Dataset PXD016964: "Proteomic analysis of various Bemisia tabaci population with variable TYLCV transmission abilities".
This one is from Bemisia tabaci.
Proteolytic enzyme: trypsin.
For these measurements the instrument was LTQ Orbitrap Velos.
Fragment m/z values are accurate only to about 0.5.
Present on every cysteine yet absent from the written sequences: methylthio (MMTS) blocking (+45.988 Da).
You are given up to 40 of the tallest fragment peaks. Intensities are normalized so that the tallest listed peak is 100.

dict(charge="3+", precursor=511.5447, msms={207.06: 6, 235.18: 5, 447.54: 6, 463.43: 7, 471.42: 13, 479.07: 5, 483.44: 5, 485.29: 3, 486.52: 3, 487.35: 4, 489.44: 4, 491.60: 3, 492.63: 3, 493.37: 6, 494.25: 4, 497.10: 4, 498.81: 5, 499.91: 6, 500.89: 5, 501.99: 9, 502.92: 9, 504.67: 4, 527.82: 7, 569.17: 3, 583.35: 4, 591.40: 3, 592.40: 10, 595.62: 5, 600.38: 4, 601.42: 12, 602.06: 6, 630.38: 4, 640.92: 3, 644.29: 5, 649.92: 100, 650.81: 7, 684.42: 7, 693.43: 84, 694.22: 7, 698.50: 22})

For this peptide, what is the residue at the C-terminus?
R, that is, arginine.

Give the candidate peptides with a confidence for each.
1) FSDEELDKMNCR [0.99]

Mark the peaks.
235.18 (b2), 479.07 (b4), 527.82 (y8^2), 569.17 (y4), 592.40 (y9^2), 649.92 (y10^2), 693.43 (y11^2)

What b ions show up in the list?
b2 and b4.

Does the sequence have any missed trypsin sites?
Yes, 1: after K8.